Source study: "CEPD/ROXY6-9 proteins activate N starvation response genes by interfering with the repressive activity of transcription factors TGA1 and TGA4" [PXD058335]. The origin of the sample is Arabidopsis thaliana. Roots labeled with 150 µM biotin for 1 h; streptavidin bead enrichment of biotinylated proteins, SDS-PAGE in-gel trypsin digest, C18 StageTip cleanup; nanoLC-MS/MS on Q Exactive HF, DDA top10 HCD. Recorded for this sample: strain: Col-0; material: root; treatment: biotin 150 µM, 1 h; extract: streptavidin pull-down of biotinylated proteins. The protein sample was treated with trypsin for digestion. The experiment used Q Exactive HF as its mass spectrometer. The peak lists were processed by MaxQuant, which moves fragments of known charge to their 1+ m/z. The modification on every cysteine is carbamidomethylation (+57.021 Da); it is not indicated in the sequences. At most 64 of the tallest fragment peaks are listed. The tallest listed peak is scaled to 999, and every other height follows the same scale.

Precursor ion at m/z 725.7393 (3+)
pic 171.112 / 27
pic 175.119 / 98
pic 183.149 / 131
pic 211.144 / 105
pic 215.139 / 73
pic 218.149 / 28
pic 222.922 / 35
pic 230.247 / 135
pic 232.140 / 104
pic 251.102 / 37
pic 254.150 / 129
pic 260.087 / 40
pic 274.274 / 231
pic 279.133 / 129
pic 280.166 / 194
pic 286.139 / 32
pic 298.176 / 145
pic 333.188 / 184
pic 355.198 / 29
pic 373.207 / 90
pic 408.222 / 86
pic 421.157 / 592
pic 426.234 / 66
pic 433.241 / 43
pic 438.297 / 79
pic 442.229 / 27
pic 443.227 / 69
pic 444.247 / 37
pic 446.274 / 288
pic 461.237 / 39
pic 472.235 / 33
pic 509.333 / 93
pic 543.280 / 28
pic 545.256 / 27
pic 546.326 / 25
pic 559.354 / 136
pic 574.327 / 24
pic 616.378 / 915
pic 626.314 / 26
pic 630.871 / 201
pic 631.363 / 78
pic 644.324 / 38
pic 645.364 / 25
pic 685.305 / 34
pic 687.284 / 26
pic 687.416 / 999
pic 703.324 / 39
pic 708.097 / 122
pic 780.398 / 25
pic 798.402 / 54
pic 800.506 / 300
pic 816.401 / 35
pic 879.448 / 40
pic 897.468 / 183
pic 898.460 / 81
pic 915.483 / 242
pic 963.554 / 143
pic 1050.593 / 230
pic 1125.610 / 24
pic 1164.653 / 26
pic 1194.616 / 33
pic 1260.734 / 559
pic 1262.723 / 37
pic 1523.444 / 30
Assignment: GTITASGDLVPLSYIAGLLTGR 99%
Molecular formula: C97H163N25O31 | Calculated monoisotopic mass: 2174.1947 Da | Precursor error: +0.6 ppm | Explained intensity: 73% | Backbone bonds with an ion: 15 of 21 | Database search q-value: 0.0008 | Observed mass: 2174.196 Da
Assigned peaks: 175.119 is y1; 232.140 is y2; 333.188 is y3; 446.274 is y4; 559.354 is y5; 616.378 is y6; 687.416 is y7; 800.506 is y8; 963.554 is y9; 1050.593 is y10; 1260.734 is y12; 630.871 is y12 2+; 373.207 is b4; 444.247 is b5; 703.324 is b8; 816.401 is b9; 915.483 is b10; 1125.610 is b12; 254.150 is b3-H2O; 355.198 is b4-H2O; 426.234 is b5-H2O; 685.305 is b8-H2O; 798.402 is b9-H2O; 897.468 is b10-H2O; 1194.616 is b13-H2O; 171.112 is internal-GL; 183.149 is internal-PL-CO; 211.144 is internal-PL; 215.139 is internal-TI; 251.102 is internal-SY; 260.087 is internal-SGD; 280.166 is internal-PLS-H2O; 286.139 is internal-GDL; 298.176 is internal-PLS; 461.237 is internal-PLSY; 574.327 is internal-PLSYI; 645.364 is internal-PLSYIA